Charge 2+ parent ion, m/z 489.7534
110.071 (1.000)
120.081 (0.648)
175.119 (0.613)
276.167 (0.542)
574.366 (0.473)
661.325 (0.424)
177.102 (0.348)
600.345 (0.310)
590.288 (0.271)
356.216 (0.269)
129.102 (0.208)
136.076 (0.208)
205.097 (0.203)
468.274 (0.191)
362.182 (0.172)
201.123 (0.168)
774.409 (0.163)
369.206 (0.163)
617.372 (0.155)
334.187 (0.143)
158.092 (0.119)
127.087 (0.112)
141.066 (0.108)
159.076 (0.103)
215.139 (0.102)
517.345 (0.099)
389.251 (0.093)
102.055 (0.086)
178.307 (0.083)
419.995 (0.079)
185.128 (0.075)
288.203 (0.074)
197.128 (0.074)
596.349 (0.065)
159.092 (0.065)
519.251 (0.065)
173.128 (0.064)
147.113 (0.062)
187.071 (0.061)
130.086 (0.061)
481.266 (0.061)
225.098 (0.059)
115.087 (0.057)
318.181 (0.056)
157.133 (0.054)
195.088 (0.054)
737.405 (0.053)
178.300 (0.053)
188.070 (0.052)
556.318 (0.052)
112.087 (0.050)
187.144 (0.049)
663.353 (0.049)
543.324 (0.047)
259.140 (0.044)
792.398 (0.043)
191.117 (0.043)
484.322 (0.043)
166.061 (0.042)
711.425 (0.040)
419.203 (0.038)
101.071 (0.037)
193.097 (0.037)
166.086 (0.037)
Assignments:
101.071 → imm. Q
112.087 → imm. R-NH3
120.081 → imm. F
158.092 → y1-NH3
175.119 → y1
177.102 → a2
205.097 → b2
259.140 → y2-NH3
276.167 → y2
318.181 → b3
519.251 → y4
590.288 → y5
661.325 → y6
774.409 → y7
Match: GFLAAQDTR 0.99
Modifications: none
Precursor mass error: -0.8 ppm
Precursor neutral mass: 977.492 Da
Stretches of unproven order: G1-F2, Q6-D7

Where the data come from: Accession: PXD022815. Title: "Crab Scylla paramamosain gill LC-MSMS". Derived from Scylla paramamosain. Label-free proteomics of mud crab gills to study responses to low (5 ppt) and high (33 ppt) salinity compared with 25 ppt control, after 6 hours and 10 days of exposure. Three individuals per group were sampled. The protein sample was treated with trypsin for digestion. Setup: Orbitrap Fusion Lumos, HCD.